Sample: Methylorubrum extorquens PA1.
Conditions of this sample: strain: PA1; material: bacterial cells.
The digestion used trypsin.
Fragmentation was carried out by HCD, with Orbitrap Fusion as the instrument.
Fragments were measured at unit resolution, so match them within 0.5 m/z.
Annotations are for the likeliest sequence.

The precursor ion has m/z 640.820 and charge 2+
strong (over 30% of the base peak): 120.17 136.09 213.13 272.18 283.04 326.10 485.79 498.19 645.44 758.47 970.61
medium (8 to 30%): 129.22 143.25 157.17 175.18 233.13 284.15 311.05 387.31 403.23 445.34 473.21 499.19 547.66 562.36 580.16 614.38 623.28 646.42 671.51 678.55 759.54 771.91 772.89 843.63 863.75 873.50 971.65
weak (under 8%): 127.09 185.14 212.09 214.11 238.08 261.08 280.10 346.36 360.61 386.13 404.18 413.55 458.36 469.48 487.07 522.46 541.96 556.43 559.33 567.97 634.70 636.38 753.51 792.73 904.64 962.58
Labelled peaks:
- 175.18: y1 +R
- 272.18: y2 +P
- 498.19: y4 +PE
- 645.44: y5 +F
- 758.47: y6 +L
- 873.50: y7 +D
- 970.61: y8 +P
- 485.79: y8²⁺
- 559.33: y9²⁺ +F
- 311.05: b2 +YF
- 636.38: b5 +PDL
- 157.17: y1-H2O
- 283.04: a2
- 120.17: immonium F
- 499.19: y4 M+1
- 646.42: y5 M+1
- 759.54: y6 M+1
- 971.65: y8 M+1
ID: YFPDLFPEPR, 0.99
Modifications: none
Elemental formula: C63H85N13O16
Backbone bonds with an ion: 8 of 9
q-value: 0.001